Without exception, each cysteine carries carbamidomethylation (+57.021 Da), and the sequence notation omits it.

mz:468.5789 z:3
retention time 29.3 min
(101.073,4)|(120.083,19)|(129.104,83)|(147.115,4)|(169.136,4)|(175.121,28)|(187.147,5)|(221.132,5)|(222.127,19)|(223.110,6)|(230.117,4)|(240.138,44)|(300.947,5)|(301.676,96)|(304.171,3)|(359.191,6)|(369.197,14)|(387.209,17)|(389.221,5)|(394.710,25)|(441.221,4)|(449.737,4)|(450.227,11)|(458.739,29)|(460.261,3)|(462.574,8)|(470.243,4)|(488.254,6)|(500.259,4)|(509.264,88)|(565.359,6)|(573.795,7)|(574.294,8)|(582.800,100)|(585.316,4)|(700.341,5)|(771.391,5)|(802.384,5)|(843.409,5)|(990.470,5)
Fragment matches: y1+ +R 175.12, y3+ +VD 389.22, y5++ +GR 301.68, y6++ +D 359.19, y7++ +A 394.71, y8++ +Q 458.74, y9++ +T 509.26, y10++ +F 582.80, b2+ +(pyro)-QK 240.14, b3+ +F 387.21, b4+ +T 488.25, b7+ +QAD 802.38, y5-NH3+ 585.32, y6-NH3+ 700.34, y7-NH3+ 771.39, y8-H2O++ 449.74, y8-NH3++ 450.23, y9-H2O++ 500.26, y10-H2O++ 573.80, b2-H2O+ 222.13, b2-NH3+ 223.11, b3-H2O+ 369.20, b4-H2O+ 470.24, a4+ 460.26, prec-H2O+++ 462.57, int. TQ 230.12, Q immonium 101.07, F immonium 120.08, y10-H2O++ 13C 574.29
Peptide candidates:
1) (pyro)-QKFTQADGRVDR (confident, 99%)
Calculated mass: 1402.6953 Da
Precursor mass error: +13.9 ppm
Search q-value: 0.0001
Measured neutral mass: 1402.715 Da

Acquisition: Proteolytic enzyme: trypsin. MS instrument: Q Exactive HF-X | fragmentation: HCD.